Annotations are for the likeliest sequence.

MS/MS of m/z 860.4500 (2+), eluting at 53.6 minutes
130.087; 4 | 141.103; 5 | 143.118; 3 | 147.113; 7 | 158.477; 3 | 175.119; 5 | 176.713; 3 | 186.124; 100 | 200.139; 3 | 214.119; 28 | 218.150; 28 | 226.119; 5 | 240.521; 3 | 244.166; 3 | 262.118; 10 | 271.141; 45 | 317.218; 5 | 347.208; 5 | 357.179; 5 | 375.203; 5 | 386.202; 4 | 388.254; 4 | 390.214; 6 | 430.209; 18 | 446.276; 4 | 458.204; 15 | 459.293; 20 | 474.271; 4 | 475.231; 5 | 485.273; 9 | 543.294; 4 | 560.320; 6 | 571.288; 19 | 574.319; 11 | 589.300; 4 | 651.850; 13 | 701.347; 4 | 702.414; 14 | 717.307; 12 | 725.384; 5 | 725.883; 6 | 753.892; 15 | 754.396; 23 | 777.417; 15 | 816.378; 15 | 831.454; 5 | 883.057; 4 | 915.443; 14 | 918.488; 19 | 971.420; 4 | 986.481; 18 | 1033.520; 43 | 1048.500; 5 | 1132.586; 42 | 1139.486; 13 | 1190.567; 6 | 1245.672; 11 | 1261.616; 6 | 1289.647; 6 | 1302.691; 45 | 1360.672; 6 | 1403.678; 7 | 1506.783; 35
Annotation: 147.11: y1, 218.15: y2, 317.22: y3, 388.25: y4, 459.29: y5, 574.32: y6, 702.41: y7, 831.45: y8, 918.49: y9, 1033.52: y10, 1132.59: y11, 1245.67: y12, 1302.69: y13, 651.85: y13^2, 725.38: y14^2, 1506.78: y15, 753.89: y15^2, 214.12: b2, 271.14: b3, 475.23: b5, 1261.62: b12, 1403.68: b14, 130.09: y1-NH3, 200.14: y2-H2O, 186.12: a2, 262.12: int(GFG), 357.18: int(DAAV), 375.20: int(GFGL), 386.20: int(KDAA), 725.88: y14^2 isotope, 754.40: y15^2 isotope
Top candidate: [Carbamidomethyl]-GVGFGLVDSEKDAAVAK (confidence 0.55)

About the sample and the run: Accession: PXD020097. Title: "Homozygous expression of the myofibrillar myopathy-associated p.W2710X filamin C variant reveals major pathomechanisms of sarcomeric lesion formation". The material is from Mus musculus. Conditions of this sample: material: soleus muscle fiber sarcoplasm, laser-microdissected; extract: tryptic digest. enzyme=trypsin. Source instrument: Q Exactive.